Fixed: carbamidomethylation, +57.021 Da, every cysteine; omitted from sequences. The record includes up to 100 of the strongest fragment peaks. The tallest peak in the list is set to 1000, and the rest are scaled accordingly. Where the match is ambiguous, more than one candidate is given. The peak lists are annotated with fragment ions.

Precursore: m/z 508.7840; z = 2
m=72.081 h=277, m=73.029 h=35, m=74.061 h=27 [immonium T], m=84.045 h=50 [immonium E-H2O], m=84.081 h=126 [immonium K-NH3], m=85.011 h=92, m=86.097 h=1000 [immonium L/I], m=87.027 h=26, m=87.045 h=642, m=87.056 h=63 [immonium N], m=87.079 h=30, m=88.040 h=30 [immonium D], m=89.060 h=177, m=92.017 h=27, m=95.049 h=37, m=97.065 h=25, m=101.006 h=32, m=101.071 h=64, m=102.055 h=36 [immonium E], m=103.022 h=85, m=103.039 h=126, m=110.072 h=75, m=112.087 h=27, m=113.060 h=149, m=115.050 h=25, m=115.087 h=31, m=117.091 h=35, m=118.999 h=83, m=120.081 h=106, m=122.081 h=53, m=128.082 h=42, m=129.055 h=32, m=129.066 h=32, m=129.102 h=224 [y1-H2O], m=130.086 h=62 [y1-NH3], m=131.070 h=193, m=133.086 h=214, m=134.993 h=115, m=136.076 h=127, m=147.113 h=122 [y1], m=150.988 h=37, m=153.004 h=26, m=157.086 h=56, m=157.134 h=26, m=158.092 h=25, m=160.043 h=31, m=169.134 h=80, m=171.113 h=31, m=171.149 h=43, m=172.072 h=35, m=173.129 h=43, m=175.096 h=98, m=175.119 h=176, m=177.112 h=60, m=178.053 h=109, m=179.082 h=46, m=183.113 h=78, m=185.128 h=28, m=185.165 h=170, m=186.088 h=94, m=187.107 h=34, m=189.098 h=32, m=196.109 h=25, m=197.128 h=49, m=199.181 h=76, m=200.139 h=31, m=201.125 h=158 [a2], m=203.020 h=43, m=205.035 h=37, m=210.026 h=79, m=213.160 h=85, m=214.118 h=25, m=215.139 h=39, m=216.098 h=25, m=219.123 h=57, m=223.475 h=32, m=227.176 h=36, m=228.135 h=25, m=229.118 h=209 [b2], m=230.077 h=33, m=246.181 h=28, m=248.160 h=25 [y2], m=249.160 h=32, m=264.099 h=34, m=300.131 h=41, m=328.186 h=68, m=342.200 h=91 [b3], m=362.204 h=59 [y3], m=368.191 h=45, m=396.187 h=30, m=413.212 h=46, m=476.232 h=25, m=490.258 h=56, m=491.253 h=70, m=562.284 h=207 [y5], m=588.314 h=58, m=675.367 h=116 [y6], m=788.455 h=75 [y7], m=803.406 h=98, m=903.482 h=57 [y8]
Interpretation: IDLLAENTK
Chance of being right: 0.99
Lower-ranked matches: n/a
Mods: none
Molecular formula: C44H77N11O16
Theoretical neutral mass: 1015.5550 Da
Error: -1.5 ppm
Matched intensity: 32%
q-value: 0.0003
From protein: Cytochrome c oxidase assembly factor 1 (COA1, P40452)
Protein positions: 186-194
Order not shown by the fragments: A5-E6

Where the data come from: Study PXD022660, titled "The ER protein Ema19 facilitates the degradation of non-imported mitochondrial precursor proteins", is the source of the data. Organisms in this study: Chlamydomonas reinhardtii and Saccharomyces cerevisiae. Experimental condition: material: cell lysate; medium: full medium with 2% glucose; extract: GFP-Trap co-immunoprecipitation, on-bead tryptic digest. The digesting enzyme was trypsin. Acquisition instrument: Q Exactive HF. Fragment m/z values are singly charged equivalents where a charge could be assigned, and as recorded otherwise.